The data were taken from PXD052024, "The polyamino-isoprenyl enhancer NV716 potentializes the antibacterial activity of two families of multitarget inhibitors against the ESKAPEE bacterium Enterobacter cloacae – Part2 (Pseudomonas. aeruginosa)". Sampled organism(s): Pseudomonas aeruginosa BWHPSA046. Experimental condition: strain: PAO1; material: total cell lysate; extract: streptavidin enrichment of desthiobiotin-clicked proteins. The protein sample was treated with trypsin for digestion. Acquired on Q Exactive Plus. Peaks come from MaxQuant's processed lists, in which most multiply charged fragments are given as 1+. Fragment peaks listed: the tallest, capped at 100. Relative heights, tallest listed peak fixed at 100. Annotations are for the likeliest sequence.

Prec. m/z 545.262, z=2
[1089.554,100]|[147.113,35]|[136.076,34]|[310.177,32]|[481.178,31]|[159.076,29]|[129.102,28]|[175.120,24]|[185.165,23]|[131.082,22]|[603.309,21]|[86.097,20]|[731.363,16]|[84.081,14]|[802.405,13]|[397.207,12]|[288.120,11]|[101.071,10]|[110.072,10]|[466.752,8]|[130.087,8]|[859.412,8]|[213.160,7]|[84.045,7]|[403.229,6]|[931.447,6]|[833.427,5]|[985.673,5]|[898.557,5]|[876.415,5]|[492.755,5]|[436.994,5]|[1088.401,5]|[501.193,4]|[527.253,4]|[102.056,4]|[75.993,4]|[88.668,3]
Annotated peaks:
m/z 84.045: E-H2O immonium
m/z 101.071: Q immonium
m/z 102.056: E immonium
m/z 131.082: a2
m/z 159.076: b2
m/z 175.120: y1
m/z 288.120: b3
m/z 403.229: y3
m/z 603.309: y5
m/z 731.363: y6
m/z 802.405: y7
m/z 931.447: y8
Potential peptides:
1. SAEAQAEVER (confident, 99%)
Bond coverage: 6 of 9